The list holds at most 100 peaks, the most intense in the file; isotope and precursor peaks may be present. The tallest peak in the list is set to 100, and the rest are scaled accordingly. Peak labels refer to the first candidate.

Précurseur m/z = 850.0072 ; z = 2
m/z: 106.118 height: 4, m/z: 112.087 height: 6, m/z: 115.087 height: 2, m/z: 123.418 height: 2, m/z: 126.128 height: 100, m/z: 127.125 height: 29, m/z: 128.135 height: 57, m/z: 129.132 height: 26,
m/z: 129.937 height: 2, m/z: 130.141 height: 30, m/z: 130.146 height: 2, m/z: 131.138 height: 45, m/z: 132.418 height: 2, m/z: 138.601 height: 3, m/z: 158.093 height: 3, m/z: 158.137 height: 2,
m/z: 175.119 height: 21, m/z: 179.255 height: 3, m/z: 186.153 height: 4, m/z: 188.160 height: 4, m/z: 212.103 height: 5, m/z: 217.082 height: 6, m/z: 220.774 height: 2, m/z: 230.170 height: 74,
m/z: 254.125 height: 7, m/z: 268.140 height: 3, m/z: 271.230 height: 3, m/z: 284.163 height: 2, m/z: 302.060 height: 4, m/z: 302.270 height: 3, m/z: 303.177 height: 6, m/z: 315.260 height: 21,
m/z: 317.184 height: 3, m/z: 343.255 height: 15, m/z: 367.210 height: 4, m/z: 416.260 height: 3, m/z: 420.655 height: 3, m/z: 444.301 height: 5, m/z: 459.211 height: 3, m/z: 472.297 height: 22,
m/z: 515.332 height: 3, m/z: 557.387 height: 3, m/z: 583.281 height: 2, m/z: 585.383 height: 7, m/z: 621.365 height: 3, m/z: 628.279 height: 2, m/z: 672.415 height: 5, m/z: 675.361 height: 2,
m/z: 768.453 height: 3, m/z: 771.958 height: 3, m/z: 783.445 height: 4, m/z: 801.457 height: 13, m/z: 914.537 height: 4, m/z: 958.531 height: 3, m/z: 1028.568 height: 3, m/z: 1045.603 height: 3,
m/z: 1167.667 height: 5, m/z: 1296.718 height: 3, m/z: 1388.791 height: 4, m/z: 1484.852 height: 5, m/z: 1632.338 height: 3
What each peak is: y1 175.119, y2 303.177, y3 416.260, y4 515.332, b1 343.255, b2 472.297, b3 585.383, b4 672.415, b5 801.457, b6 914.537, y1-17 158.093, y6-17 768.453, b5-18 783.445, b8-17 1167.667, a1 315.260, a2 444.301, a3 557.387, int SE 217.082, int EISE 459.211, immonium R-17 112.087, cleaved tag 230.170, reporter 126.128, reporter 127.125, reporter 128.135, reporter 129.132, reporter 130.141, reporter 130.146, reporter 131.138
Proposed peptide: (+229.16)-IEISELNRVIQR (very high)
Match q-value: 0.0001
Observed mass: 1698.000 Da

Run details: organism=Homo sapiens. Conditions of this sample: strain: HEK293; material: cell lysate; treatment: anti-myc co-immunoprecipitation (PMP22 bait); extract: anti-myc immunoprecipitate; method: TMT 6-plex, MudPIT LC-MS/MS. Digestion: trypsin. Fragment ions were generated by HCD.